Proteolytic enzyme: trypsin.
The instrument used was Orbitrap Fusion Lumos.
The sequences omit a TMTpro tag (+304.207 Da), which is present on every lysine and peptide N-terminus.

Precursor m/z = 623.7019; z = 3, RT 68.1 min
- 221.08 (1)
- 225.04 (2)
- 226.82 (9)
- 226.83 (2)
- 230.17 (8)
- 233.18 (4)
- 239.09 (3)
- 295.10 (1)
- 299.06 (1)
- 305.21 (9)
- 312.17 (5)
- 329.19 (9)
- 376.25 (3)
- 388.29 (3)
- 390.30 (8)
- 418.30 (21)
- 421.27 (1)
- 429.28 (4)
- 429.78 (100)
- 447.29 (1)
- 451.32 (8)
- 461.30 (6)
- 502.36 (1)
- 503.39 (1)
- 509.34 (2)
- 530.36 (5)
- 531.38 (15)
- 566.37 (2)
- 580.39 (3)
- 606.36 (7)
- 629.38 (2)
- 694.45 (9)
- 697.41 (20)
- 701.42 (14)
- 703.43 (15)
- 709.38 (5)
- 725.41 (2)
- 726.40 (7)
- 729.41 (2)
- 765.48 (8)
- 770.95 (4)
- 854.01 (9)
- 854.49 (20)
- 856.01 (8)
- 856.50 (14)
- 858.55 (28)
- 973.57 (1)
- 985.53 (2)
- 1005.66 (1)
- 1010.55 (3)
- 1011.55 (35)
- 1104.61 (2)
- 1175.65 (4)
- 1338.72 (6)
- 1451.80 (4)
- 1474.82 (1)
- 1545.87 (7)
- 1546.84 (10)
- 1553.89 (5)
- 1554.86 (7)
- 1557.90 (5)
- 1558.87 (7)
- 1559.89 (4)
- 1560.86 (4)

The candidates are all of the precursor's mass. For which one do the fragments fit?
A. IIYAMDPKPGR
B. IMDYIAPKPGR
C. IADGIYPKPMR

The answer is A.

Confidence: 99%
Annotated peaks:
- cleaved tag, 305.21
- y3-NH3, 312.17
- y3, 329.19
- a1, 390.30
- b1, 418.30
- y5-NH3^2, 421.27
- y5^2, 429.78
- int(PK-CO), 502.36
- a2, 503.39
- int(PK), 530.36
- b2, 531.38
- b3, 694.45
- y10^2, 726.40
- b4, 765.48
- b8^2, 770.95
- y5, 858.55
- y6, 973.57
- b6, 1011.55
- y7, 1104.61
- y8, 1175.65
- y9, 1338.72
- y10, 1451.80